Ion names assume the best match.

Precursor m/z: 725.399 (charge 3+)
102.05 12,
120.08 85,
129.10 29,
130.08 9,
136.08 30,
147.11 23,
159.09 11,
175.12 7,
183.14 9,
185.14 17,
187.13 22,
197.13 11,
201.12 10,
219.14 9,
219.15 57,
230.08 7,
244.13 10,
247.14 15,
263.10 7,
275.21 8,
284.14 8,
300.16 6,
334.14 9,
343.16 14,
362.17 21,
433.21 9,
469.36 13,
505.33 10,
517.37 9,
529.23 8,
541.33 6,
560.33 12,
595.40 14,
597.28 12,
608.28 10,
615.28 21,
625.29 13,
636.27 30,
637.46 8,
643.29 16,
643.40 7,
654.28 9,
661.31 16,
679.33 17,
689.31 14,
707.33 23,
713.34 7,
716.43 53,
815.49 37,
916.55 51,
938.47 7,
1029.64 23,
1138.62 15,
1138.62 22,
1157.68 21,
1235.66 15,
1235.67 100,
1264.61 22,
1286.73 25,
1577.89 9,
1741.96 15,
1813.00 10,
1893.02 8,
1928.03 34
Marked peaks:
* 275.21 = y2
* 716.43 = y7
* 815.49 = y8
* 916.55 = y9
* 1029.64 = y10
* 1157.68 = y11
* 1286.73 = y12
* 1741.96 = y16
* 1813.00 = y17
* 1928.03 = y18
* 247.14 = b2
* 362.17 = b3
* 433.21 = b4
* 219.15 = a2
* 300.16 = int DAL
* 334.14 = int FDA
* 343.16 = int LND
* 102.05 = imm(E)
* 120.08 = imm(F)
Candidate sequences:
1) VFDALNDLEQLTVGVDAVKK [high, 90%]
Modifications: none
Monoisotopic mass: 2173.1630 Da
Share of listed intensity explained: 42%
Backbone bonds with an ion: 10 of 19
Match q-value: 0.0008

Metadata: Proteolysis: trypsin.